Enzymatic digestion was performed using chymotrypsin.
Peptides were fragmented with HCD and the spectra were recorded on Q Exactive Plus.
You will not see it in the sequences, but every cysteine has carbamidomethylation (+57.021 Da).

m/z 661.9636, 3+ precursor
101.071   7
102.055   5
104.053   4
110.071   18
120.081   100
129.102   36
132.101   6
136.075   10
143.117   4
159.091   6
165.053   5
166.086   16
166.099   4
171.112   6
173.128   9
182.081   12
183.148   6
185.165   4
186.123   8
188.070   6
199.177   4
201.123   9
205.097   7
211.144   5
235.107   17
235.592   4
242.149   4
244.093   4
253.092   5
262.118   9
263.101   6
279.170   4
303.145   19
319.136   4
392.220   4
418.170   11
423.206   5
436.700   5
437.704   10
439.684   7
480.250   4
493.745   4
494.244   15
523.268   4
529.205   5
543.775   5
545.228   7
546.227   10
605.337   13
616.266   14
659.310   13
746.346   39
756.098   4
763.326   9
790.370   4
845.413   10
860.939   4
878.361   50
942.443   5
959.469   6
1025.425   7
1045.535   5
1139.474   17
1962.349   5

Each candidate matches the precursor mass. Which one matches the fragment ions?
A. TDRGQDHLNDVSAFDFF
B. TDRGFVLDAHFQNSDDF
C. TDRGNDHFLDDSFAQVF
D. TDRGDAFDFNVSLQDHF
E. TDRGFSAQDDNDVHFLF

Result: D, TDRGDAFDFNVSLQDHF. Count of matched b and y ions: 1 for A, 1 for B, 1 for C, 16 for D and 2 for E.

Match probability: 99%
Labelled peaks: 101.071 imm(Q), 110.071 imm(H), 120.081 imm(F), 166.086 y1, 173.128 internal-SL-CO, 201.123 internal-SL, 235.107 internal-FD-CO, 242.149 internal-LQ, 244.093 internal-QD, 253.092 internal-DH, 262.118 internal-FN, 263.101 internal-FD, 303.145 y2, 418.170 y3, 423.206 y7^2, 439.684 b8^2, 529.205 y4-NH3, 545.228 b5, 546.227 y4, 616.266 b6, 659.310 y5, 746.346 y6, 763.326 b7, 845.413 y7, 878.361 b8, 942.443 y8-NH3, 959.469 y8, 1025.425 b9, 1139.474 b10